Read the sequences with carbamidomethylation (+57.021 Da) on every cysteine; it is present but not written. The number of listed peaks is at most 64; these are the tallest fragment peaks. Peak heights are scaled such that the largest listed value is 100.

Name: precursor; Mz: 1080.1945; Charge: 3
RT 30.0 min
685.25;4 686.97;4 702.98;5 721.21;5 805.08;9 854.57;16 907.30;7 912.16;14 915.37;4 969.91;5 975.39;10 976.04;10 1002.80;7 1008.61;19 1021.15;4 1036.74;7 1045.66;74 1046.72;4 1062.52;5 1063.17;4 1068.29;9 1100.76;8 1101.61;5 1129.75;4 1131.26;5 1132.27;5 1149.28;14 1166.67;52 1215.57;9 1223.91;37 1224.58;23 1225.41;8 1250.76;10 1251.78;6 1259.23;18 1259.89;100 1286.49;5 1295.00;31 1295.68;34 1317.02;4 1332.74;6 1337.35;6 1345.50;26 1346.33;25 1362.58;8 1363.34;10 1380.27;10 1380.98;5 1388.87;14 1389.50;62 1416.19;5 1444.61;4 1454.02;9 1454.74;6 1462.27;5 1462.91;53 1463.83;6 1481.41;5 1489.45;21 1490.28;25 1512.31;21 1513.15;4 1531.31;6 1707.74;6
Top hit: SQVFSTAADNQPAVDVHVLQGERPMANDNK
Confidence in the match: 99%
Could also be: nothing close
Molecular formula: C136H216N42O48S; Theoretical neutral mass: 3237.5473 Da; Explained intensity: 64%; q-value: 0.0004; Organism: Trichococcus patagoniensis; Neutral mass: 3237.562 Da
Interpreted peaks: y14 2+ at 805.08; y15 at 1707.74; y15 2+ at 854.57; y16 2+ at 912.16; y19 2+ at 1045.66; y21 2+ at 1166.67; y22 2+ at 1223.91; y23 2+ at 1259.89; y24 2+ at 1295.00; y25 2+ at 1345.50; y26 2+ at 1389.50; y27 2+ at 1462.91; y27 3+ at 975.39; y28 2+ at 1512.31; y28 3+ at 1008.61; b7 at 721.21; b9 at 907.30; b10 at 1021.15; b11 at 1149.28; b28 2+ at 1489.45; y26-H2O 2+ at 1380.27; y22-NH3 2+ or y22-H2O 2+ at 1215.57; y27-NH3 2+ or y27-H2O 2+ at 1454.02

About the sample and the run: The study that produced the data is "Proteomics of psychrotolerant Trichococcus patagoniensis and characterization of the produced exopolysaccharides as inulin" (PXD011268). Species of origin: Trichococcus patagoniensis. The sample: strain: DSM 18806T; material: cells; treatment: growth at 30 °C; extract: French press lysate, in-gel tryptic digest; fraction: gel slice a. For digestion, trypsin was used. The fragmentation method was CID, and the measurements were made on LTQ Orbitrap. MS2 resolution: low (0.5 m/z tolerance).